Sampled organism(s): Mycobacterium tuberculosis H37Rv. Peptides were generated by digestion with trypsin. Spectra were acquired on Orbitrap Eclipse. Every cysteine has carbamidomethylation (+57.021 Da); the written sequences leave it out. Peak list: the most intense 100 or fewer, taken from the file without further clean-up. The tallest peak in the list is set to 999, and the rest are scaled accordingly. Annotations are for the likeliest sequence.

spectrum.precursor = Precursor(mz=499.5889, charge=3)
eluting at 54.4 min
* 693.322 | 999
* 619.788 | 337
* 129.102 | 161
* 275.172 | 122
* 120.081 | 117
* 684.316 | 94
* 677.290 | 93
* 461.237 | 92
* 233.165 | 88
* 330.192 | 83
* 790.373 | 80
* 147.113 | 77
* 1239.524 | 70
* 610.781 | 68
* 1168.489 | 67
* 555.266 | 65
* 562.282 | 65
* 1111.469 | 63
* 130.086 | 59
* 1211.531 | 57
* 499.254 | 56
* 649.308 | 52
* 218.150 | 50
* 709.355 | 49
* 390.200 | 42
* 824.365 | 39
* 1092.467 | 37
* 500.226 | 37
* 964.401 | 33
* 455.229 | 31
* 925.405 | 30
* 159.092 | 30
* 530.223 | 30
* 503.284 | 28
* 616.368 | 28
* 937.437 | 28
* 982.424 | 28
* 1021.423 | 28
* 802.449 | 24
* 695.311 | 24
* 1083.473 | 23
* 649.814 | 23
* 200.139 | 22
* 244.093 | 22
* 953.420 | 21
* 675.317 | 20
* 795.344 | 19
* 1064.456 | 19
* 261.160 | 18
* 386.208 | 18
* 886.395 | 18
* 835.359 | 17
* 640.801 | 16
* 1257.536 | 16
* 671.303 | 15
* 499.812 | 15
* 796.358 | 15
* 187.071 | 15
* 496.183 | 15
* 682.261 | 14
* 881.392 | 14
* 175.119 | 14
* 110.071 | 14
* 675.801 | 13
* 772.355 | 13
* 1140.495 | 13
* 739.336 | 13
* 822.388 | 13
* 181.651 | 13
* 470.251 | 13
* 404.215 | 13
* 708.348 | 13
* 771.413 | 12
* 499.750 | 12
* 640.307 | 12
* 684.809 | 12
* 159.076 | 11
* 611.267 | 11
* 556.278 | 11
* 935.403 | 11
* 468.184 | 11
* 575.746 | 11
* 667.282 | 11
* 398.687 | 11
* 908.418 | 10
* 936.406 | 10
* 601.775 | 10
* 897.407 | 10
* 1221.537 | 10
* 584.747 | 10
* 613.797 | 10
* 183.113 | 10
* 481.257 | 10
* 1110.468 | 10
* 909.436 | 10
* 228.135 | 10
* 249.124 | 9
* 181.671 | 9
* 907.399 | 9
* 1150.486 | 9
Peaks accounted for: 110.071 = imm H; 129.102 = y1-H2O; 130.086 = y1-NH3; 147.113 = y1; 159.092 = imm W; 183.113 = b2-NH3; 200.139 = b2; 218.150 = y2; 275.172 = y3; 386.208 = b4; 390.200 = y4; 470.251 = y8(2+); 503.284 = y5; 556.278 = y10(2+); 613.797 = y11(2+); 616.368 = y6; 640.307 = b12(2+); 640.801 = y12-NH3(2+); 649.308 = y12(2+); 649.814 = y12(2+) 13C; 695.311 = b7; 802.449 = y7; 881.392 = b8
Sequences that fit: {"AKADGDHWILN(+0.98)GAK": 0.99}
PTMs: deamidation on N11 | Theoretical neutral mass: 1495.7419 Da | Cleavages seen: 11 of 13 | Protein: Probable acyl-CoA dehydrogenase FadE25 (fadE25, P9WQG1) | Location: 150-163 | Neutral mass: 1495.745 Da